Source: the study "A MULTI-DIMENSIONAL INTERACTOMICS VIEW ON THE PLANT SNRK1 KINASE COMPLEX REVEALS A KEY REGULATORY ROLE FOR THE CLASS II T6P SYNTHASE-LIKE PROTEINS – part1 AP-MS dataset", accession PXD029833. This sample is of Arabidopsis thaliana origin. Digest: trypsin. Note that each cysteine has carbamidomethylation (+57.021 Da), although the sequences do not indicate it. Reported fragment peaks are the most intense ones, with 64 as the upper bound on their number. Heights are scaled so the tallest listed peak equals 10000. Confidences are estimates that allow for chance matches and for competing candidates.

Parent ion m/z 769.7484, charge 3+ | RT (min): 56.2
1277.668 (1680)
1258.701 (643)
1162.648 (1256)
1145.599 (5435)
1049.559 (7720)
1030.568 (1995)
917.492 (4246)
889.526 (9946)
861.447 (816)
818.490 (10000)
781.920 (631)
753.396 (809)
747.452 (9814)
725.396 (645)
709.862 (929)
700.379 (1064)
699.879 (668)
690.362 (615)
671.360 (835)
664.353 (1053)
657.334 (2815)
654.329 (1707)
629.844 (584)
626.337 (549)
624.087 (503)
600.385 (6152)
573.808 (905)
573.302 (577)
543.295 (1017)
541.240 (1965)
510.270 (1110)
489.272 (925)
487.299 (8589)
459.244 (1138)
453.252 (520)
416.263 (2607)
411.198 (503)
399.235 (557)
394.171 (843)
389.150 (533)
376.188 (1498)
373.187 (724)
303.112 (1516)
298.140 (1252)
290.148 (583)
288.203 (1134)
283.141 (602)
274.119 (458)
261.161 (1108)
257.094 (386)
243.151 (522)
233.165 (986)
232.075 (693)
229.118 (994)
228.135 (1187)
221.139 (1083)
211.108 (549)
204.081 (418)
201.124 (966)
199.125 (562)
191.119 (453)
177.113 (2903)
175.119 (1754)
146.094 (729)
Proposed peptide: VQGPQFLFLDLCAAFLAQLR (firm)
Mods: only the fixed ones
Monoisotopic mass: 2306.2245 Da
Precursor mass error: -0.5 ppm
Bond coverage: 15 of 19
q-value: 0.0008
Fragment matches: y1 at 175.119 | internal LD-CO at 201.124 | internal CA-CO at 204.081 | b2-NH3 at 211.108 | b2 at 228.135 | internal LD at 229.118 | internal CA at 232.075 | internal FL-CO at 233.165 | internal FL at 261.161 | internal QGP at 283.141 | y2 at 288.203 | internal CAA at 303.112 | internal PQF at 373.187 | internal FLD at 376.188 | internal DLC at 389.150 | y3-NH3 at 399.235 | internal QGPQ at 411.198 | y3 at 416.263 | y4 at 487.299 | internal LFLD at 489.272 | b5 at 510.270 | y5 at 600.385 | b6 at 657.334 | y6 at 747.452 | b7-NH3 at 753.396 | y7 at 818.490 | y8 at 889.526 | b8 at 917.492 | b9 at 1030.568 | y9 at 1049.559 | b10 at 1145.599 | y10 at 1162.648 | y11 at 1277.668